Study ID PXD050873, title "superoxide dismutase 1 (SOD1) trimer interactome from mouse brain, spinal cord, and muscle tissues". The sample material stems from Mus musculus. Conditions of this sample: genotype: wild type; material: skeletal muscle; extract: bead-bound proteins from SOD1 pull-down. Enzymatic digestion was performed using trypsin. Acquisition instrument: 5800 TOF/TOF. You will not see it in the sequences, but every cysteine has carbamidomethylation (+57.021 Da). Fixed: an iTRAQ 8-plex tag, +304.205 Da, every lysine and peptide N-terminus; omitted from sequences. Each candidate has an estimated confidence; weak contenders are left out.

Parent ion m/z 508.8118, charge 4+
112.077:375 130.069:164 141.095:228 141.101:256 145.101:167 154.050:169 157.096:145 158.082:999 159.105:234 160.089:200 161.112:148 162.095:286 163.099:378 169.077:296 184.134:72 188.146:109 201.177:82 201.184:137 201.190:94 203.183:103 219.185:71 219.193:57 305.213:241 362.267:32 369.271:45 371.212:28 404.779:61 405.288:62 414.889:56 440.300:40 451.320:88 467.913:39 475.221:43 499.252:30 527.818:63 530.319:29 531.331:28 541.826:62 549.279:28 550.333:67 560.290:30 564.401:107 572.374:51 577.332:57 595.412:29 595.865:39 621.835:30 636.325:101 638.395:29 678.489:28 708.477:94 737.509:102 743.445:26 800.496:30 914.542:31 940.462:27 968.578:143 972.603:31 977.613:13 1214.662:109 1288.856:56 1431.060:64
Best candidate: KACNCLLLK
P(correct): 90%
Modified residues: only the fixed ones | Theoretical neutral mass: 2031.2101 Da | Error: +3.9 ppm | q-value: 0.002 | Order not fixed by the main ion series: none
Peak identities:
  305.213 intact tag
  404.779 b2++
  451.320 y1
  541.826 b4++
  564.401 y2
  621.835 b5++
  737.509 b1
  968.578 b3